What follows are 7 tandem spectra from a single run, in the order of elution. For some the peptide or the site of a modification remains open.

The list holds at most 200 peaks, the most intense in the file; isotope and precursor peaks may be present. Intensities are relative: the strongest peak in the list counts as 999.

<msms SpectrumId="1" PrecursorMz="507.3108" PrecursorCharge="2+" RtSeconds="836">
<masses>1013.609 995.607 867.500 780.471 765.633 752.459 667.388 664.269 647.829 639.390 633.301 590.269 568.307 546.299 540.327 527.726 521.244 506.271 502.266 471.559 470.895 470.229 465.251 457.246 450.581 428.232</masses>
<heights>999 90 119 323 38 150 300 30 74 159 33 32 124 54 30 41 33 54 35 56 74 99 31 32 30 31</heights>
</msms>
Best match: not identified

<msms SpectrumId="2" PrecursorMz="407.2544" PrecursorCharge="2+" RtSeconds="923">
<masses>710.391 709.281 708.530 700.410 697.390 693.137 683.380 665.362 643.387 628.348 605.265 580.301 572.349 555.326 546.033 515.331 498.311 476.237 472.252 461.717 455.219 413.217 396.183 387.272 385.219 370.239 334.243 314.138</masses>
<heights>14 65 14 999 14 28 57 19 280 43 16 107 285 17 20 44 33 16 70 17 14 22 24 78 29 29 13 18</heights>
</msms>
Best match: LGAGQVIR - high
Calculated mass: 812.4868 Da
Precursor mass error: +9.1 ppm
Bonds covered: 5 of 7
Explained peaks: 700.410 y7, 572.349 y5, 643.387 y6, 387.272 y3, 683.380 y7-NH3, 515.331 y4, 555.326 y5-NH3

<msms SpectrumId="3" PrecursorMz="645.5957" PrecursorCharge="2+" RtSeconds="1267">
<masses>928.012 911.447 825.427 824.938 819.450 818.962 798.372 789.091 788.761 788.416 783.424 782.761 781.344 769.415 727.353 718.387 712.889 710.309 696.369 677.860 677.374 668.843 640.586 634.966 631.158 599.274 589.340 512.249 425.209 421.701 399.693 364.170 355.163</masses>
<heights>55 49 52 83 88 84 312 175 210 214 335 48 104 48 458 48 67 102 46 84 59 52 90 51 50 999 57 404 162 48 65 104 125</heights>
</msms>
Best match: none found

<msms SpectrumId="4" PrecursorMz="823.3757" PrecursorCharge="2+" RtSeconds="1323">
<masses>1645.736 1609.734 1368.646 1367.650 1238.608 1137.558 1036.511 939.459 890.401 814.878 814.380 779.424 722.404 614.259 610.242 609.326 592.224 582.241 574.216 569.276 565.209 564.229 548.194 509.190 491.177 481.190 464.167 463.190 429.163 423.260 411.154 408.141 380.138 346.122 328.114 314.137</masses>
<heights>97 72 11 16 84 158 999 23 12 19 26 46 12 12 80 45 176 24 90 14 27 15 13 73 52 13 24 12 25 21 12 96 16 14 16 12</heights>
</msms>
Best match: no confident match

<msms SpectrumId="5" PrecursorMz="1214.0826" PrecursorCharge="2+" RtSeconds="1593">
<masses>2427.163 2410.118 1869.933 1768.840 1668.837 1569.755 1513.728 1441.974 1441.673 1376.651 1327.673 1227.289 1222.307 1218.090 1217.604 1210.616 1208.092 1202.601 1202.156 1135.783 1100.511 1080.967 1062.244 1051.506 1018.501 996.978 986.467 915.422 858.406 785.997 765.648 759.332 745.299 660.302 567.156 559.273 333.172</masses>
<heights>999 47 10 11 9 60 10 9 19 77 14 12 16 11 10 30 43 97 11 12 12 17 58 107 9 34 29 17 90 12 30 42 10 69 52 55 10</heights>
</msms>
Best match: LAAEC[Carbamidomethyl]DVVGANIYPFFTPEGEK - fairly high
Calculated mass: 2426.1464 Da
Precursor mass error: +1.7 ppm
Bonds covered: 8 of 21
Explained peaks: 2427.163 parent, 1051.506 y9, 858.406 b8, 1376.651 b13, 1569.755 y14, 559.273 y5, 759.332 b7, 986.467 b10, 915.422 b9, 1327.673 y11, 1100.511 b11, 333.172 y3, 1668.837 y15

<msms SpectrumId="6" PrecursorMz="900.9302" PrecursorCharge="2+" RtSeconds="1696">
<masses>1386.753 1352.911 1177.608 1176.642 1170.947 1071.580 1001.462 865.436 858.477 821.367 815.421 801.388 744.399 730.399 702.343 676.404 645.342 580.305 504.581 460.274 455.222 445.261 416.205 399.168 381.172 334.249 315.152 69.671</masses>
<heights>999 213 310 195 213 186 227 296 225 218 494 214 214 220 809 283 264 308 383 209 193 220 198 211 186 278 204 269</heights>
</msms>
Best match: none found

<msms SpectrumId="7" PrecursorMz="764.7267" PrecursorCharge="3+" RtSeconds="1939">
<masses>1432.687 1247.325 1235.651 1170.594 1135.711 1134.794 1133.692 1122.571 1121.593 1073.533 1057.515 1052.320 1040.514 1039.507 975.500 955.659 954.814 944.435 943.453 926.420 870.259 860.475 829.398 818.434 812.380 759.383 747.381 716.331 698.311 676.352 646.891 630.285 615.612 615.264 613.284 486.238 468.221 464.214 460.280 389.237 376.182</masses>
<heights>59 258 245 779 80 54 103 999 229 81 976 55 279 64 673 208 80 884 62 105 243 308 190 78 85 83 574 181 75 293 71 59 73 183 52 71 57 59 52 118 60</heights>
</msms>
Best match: QNATAETLDLLFDLADTAELK - high
Calculated mass: 2291.1533 Da
Precursor mass error: +2.2 ppm
Bonds covered: 13 of 20
Explained peaks: 1122.571 y10, 1057.515 b10, 944.435 b9, 1170.594 b11, 975.500 y9, 747.381 y7, 860.475 y8, 676.352 y6, 1235.651 y11, 829.398 b8, 615.264 b6, 716.331 b7, 389.237 y3, 926.420 b9-H2O, 812.380 b8-NH3, 1073.533 y20-H2O++, 698.311 b7-H2O, 486.238 b5, 1039.507 b10-H2O, 1432.687 b13, 468.221 b5-H2O, 460.280 y4

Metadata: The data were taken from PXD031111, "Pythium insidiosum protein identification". The sample was sourced from Pythium sp. PV So7. Recorded for this sample: strain: Pi-S; material: cell-free culture filtrate; medium: Sabouraud dextrose broth; time: 7 days; treatment: 37 °C (body temperature). The peptides come from proteins digested with trypsin. Analysis was carried out on Bruker Daltonics micrOTOF series.